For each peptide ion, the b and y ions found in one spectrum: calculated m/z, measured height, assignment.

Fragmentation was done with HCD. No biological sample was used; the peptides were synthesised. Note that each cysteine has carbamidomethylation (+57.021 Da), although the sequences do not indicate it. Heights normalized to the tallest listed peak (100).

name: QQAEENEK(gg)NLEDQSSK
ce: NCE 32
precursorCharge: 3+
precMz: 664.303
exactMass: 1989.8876
productMz: [147.1128,234.1448,257.1244,321.1768,328.1616,403.6982,449.2354,564.2624,581.7886,586.2467,646.3099,693.3050,703.3313,767.8526,806.3890,829.3323,832.3739,867.8925,920.4319,1162.5698,1291.6124,1405.6554]
y: [11,18,12,29,3,1,24,56,9,3,6,100,7,5,56,10,5,9,95,16,3,2]
ion: ["y1","y2","b2","y3","b3","y7²⁺","y4","y5","y9²⁺","b5","y10²⁺","y6","y11²⁺","y12²⁺","y7","b7","y13²⁺","y14²⁺","y8","y9","y10","y11"]

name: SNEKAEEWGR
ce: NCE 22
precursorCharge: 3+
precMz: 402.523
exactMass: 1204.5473
productMz: [175.1190,202.0822,209.6135,232.1404,265.6321,274.1348,330.1534,331.1248,374.1747,394.6747,418.2197,438.2221,459.2198,502.7434,530.2569,547.2623,559.7649,659.2995,676.3049,747.3420,788.3421,875.4370]
y: [8,30,16,70,2,3,5,4,2,3,100,30,3,91,8,42,66,13,15,27,10,2]
ion: ["y1","b2","y3²⁺","y2","b5²⁺","y4²⁺","b6²⁺","b3","y6²⁺","b7²⁺","y3","y7²⁺","b4","y8²⁺","b5","y4","y9²⁺","b6","y5","y6","b7","y7"]

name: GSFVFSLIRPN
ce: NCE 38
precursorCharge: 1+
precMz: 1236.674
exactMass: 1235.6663
productMz: [230.1135,292.1292,386.2146,391.1976,538.2660,625.2980,699.4148,738.3821,1007.5673,1104.6200]
y: [80,100,10,92,24,31,10,12,43,22]
ion: ["y2","b3","y3","b4","b5","b6","y6","b7","b9","b10"]

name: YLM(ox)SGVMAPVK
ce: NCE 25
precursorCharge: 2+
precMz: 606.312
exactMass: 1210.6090
productMz: [147.1128,246.1812,277.1547,343.2340,414.2711,424.1901,468.2381,511.2221,524.7801,545.3116,568.2436,644.3800,667.3120,701.4014,788.4335,798.3525,869.3896,935.4689,1048.5530,1065.5107]
y: [11,2,42,35,15,26,39,4,27,23,3,9,7,28,82,3,8,100,5,2]
ion: ["y1","y2","b2","y3","y4","b3","y9²⁺","b4","y10²⁺","y5","b5","y6","b6","y7","y8","b7","b8","y9","y10","b10"]

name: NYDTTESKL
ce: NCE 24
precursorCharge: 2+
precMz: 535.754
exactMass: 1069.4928
productMz: [132.1019,260.1969,278.1135,347.2289,393.1405,470.2064,476.2715,478.7322,494.1881,577.3192,678.3668,724.2784,793.3938,811.3104,939.4054,956.4571]
y: [5,5,34,10,7,4,6,9,4,11,23,2,100,3,3,8]
ion: ["y1","y2","b2","y3","b3","b8²⁺","y4","y8²⁺","b4","y5","y6","b6","y7","b7","b8","y8"]

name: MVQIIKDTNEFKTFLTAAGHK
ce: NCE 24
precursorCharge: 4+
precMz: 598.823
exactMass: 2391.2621
productMz: [147.1128,231.1162,242.1373,292.6612,341.1932,359.1747,412.2303,472.2588,473.2613,483.2674,522.2813,584.3151,603.3161,603.6587,610.8430,641.0108,675.3643,678.7054,697.3992,721.3917,732.3857,749.3928,754.4145,782.9095,840.4230,844.4676,848.4424,904.4705,904.9844,945.5153,961.0125]
y: [4,28,2,5,4,14,9,5,4,11,2,14,7,5,7,16,4,33,4,100,4,2,28,2,5,2,5,4,5,4,4]
ion: ["y1","b2","y5²⁺","y6²⁺","y3","b3","y4","b4","y9²⁺","y5","b9²⁺","y6","y16³⁺","b15³⁺","y11²⁺","y17³⁺","y12²⁺","y18³⁺","y7","y19³⁺","y13²⁺","b20³⁺","y20³⁺","y14²⁺","y15²⁺","y8","b14²⁺","y16²⁺","b15²⁺","y9","y17²⁺"]

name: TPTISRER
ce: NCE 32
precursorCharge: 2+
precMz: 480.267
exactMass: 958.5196
productMz: [175.1190,199.1077,300.1554,330.6930,381.2169,429.7432,547.2947,656.3726,660.3787,761.4265,785.4152]
y: [100,23,8,5,14,97,16,9,14,22,17]
ion: ["y1","b2","b3","y5²⁺","y6²⁺","y7²⁺","y4","b6","y5","y6","b7"]

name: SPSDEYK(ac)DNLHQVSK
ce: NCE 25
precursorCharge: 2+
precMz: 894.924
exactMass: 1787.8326
productMz: [147.1128,185.0921,234.1448,333.2133,387.1510,461.2718,516.1936,598.3307,637.3304,679.2570,701.8517,728.8206,759.3652,778.3548,802.8812,821.8708,825.4577,849.3625,851.4076,940.4847,964.3894,1110.5902,1191.5165,1273.6536,1328.5753,1402.6962,1456.6339,1555.7023,1604.7551]
y: [15,19,84,77,36,55,67,90,12,37,41,31,44,50,100,42,60,44,60,99,46,66,18,85,63,35,38,71,31]
ion: ["y1","b2","y2","y3","b4","y4","b5","y5","y10²⁺","b6","y11²⁺","b12²⁺","y12²⁺","b13²⁺","y13²⁺","b14²⁺","y7","b7","y14²⁺","y8","b8","y9","b10","y10","b11","y11","b12","b13","y13"]

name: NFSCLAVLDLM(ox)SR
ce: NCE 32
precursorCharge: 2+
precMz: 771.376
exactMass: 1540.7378
productMz: [175.1190,262.1186,349.1506,522.2704,637.2974,750.3815,849.4499,920.4870,1033.5710,1193.6017,1280.6337]
y: [63,84,25,36,43,70,64,100,49,44,60]
ion: ["y1","b2","b3","y4","y5","y6","y7","y8","y9","y10","y11"]